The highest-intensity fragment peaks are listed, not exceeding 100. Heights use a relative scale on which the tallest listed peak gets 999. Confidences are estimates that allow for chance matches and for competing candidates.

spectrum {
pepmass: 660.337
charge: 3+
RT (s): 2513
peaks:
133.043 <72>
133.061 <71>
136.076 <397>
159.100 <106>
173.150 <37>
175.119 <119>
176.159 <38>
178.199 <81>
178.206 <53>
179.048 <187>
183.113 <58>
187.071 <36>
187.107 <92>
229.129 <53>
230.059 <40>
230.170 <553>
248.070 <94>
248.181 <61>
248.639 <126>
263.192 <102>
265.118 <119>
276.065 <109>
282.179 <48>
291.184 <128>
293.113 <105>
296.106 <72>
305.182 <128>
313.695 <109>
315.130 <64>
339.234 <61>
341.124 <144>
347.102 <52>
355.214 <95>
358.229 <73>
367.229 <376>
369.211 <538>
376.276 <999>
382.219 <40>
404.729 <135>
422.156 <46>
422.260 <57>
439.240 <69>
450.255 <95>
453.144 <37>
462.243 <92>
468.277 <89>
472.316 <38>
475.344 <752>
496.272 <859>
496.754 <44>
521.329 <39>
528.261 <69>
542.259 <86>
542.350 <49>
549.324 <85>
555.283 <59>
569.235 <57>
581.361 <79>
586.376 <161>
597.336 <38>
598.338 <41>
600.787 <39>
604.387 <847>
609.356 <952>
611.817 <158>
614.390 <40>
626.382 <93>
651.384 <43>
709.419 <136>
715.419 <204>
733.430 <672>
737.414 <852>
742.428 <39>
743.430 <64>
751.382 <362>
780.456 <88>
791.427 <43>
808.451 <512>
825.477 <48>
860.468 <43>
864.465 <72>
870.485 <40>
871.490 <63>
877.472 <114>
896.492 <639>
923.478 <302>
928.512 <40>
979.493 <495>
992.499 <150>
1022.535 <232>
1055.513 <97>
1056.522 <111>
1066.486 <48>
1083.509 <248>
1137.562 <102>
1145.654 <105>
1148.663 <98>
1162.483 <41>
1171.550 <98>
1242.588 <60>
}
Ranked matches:
* [+229.1629]-HELQAN[+0.9840]C[+57.0215]YEEVK[+229.1629] - 99%
Molecular formula: C80[13C]8H137N19[15N]2O28S; Theoretical neutral mass: 1977.9872 Da; Intensity explained: 71%; Cleavages seen: 11 of 11; Source protein: Cofilin-1 (Cfl1, P18760); Residues: 133-144
Ion assignments:
- 133.043: imm C(cam)
- 136.076: imm Y
- 187.071: internal-AN[+0.9840]
- 230.170: intact tag
- 248.070: internal-N[+0.9840]C[+57.0215]-CO
- 248.639: b2++
- 265.118: internal-YE-CO
- 276.065: internal-N[+0.9840]C[+57.0215]
- 293.113: internal-YE
- 305.182: b3++
- 315.130: internal-QAN[+0.9840]
- 339.234: a1+
- 347.102: internal-AN[+0.9840]C[+57.0215]
- 367.229: b1+
- 369.211: b4++
- 376.276: y1+
- 404.729: b5++
- 422.156: internal-YEE
- 453.144: internal-C[+57.0215]YE
- 462.243: b6++
- 468.277: a2+
- 475.344: y2+
- 496.272: b2+
- 542.259: b7++
- 581.361: a3+
- 586.376: y3-H2O+
- 604.387: y3+
- 609.356: b3+
- 709.419: a4+
- 715.419: y4-H2O+
- 733.430: y4+
- 737.414: b4+
- 780.456: a5+
- 791.427: b5-NH3+
- 808.451: b5+
- 896.492: y5+
- 923.478: b6+
- 1055.513: a7+
- 1056.522: y6+
- 1066.486: b7-NH3+
- 1083.509: b7+
- 1171.550: y7+
- 1242.588: y8+

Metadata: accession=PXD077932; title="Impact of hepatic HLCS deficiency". Taxon: Mus musculus. The sample: run type: fraction series; material: liver; genotype: Hlcs floxed; time: 24 h fasted; tmt mix: eGFP-injected control and iCre-injected Hlcs liver knockout; fraction: 24. Digested with trypsin. MS/MS on Orbitrap Fusion Lumos, fragmentation by HCD.